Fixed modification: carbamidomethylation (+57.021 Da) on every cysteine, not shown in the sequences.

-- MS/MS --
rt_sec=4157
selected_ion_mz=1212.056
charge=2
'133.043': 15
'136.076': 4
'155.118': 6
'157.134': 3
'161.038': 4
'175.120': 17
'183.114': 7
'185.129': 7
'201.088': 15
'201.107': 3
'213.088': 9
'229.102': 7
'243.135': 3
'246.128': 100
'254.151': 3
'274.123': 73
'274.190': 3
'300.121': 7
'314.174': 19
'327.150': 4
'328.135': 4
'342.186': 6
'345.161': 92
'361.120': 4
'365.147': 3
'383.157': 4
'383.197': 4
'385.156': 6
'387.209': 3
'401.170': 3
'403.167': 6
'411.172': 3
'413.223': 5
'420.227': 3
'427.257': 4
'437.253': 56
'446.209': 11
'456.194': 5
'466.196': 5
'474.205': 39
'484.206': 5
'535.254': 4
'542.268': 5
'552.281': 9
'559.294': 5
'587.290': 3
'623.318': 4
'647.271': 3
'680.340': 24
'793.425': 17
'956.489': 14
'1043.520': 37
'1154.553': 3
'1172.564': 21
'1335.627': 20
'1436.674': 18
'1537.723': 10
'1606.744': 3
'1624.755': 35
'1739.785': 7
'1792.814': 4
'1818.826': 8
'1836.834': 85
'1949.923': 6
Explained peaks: 175.120 = y1, 274.190 = y2, 437.253 = y3, 552.281 = y4, 623.318 = y5, 680.340 = y6, 793.425 = y7, 956.489 = y8, 1043.520 = y9, 1172.564 = y10, 1335.627 = y11, 1436.674 = y12, 1537.723 = y13, 1624.755 = y14, 1739.785 = y15, 1836.834 = y16, 1949.923 = y17, 274.123 = b2, 345.161 = b3, 474.205 = b4, 587.290 = b5, 420.227 = y3-NH3, 535.254 = y4-NH3, 1154.553 = y10-H2O, 1606.744 = y14-H2O, 1818.826 = y16-H2O, 327.150 = b3-H2O, 456.194 = b4-H2O, 133.043 = a1, 246.128 = a2, 446.209 = a4, 559.294 = a5, 157.134 = internal-LA-CO, 185.129 = internal-LA, 201.088 = internal-AE, 213.088 = internal-PD, 243.135 = internal-EL, 300.121 = internal-PDS, 314.174 = internal-LAE, 401.170 = internal-PDST, 427.257 = internal-LAEL, 136.076 = imm. Y
Ranking:
  CLAELPDSTTYESYLGADYVR | 0.99
PTMs: only the fixed ones
Monoisotopic mass: 2422.0999 Da
Explained intensity: 89%
Protein: Serotransferrin (LOC113916747, A0A6J2CBT6)
Taxon: Zalophus californianus
Neutral mass: 2422.097 Da
Stretches of unproven order: C1-L2

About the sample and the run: The sample was obtained from Zalophus californianus. Re-analysis of undepleted plasma from California sea lions with or without chronic domoic acid toxicosis, to find candidate protein markers of the disease. 31 plasma samples (14 with toxicosis, 17 without) were analysed in randomized order by label-free shotgun proteomics, with a pooled sample as technical replicate. Experimental condition: material: plasma, undepleted. enzyme=trypsin. Measurements were performed with Orbitrap Fusion Lumos as the instrument.